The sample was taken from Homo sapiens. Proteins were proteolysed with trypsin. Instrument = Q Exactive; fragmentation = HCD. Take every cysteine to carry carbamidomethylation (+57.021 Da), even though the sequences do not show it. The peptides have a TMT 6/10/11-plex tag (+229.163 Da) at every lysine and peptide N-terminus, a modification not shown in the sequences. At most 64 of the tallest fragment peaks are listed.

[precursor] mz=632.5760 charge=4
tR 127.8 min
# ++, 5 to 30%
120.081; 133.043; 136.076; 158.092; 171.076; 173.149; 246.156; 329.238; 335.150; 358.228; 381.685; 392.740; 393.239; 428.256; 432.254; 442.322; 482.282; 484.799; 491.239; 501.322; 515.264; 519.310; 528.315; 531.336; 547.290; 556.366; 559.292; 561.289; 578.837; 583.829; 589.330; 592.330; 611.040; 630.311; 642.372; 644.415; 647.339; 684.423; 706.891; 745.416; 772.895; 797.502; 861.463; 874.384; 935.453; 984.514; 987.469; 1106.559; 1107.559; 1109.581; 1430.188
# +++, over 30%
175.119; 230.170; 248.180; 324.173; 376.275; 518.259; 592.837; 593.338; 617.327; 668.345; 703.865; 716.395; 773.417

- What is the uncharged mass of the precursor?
  From (m/z − 1.00728) × 4 we get 2526.275 Da.

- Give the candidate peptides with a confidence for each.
  QCVVGPNHAAFLLEDGRVCR [99%]

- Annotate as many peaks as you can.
  120.081 immonium F | 133.043 immonium C(cam) | 158.092 y(1)-NH3 | 175.119 y(1) | 230.170 cleaved tag | 324.173 y(5) 2+ | 335.150 y(2) | 358.228 b(1) | 381.685 y(6) 2+ | 491.239 int PNHAA | 515.264 y(13) 3+ | 518.259 b(2) | 559.292 y(9) 2+ | 561.289 b(8) 2+ | 589.330 a(3) | 617.327 b(3) | 630.311 y(5)-NH3 | 647.339 y(5) | 668.345 y(11) 2+ | 703.865 y(12) 2+ | 716.395 b(4) | 745.416 a(5) | 773.417 b(5) | 874.384 y(7)-NH3 | 984.514 b(7) | 987.469 y(8)-NH3

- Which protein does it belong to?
  E3 ubiquitin-protein ligase UBR5 (UBR5, O95071), residues 50 to 69.

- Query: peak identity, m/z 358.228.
  The peak at m/z 358.228 comes from b(1), that is, the first residue (Q), charge 1+.